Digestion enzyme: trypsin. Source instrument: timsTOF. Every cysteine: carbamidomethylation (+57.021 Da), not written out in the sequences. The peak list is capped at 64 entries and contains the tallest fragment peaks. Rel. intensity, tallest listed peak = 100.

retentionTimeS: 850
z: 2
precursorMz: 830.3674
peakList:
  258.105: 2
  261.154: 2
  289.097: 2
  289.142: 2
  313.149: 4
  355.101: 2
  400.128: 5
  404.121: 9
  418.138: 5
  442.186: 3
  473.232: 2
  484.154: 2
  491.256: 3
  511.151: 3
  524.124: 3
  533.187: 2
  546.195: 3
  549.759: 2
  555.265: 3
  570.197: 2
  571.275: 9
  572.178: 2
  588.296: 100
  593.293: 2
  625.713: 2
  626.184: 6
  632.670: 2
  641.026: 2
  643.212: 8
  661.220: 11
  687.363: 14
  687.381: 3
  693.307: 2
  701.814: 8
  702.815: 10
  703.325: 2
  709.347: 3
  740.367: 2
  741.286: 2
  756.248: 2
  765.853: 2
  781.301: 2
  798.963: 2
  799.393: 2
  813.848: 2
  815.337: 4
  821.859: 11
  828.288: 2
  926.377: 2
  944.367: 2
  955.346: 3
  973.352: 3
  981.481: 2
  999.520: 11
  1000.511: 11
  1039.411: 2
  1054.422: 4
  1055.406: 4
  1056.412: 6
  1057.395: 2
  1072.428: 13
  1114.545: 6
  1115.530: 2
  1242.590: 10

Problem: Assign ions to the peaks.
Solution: 258.105 = b2; 261.154 = y2; 289.097 = internal QC; 313.149 = internal PSQ; 400.128 = b3-H2O; 404.121 = internal CQD; 418.138 = b3; 473.232 = y4-H2O; 491.256 = y9-H2O^2; 546.195 = b4; 571.275 = y5-NH3; 588.296 = y5; 643.212 = b5-H2O; 661.220 = b5; 687.363 = y6; 693.307 = y12-NH3^2; 701.814 = y12^2; 821.859 = p-NH3^2; 828.288 = b7-NH3; 955.346 = b8-H2O; 973.352 = b8; 1054.422 = b9-H2O; 1055.406 = b9-NH3; 1072.428 = b9; 1114.545 = y10; 1242.590 = y11

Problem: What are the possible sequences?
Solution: {"EQCQDPSQVPTENK": "very high"}

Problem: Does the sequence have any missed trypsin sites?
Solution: No missed sites.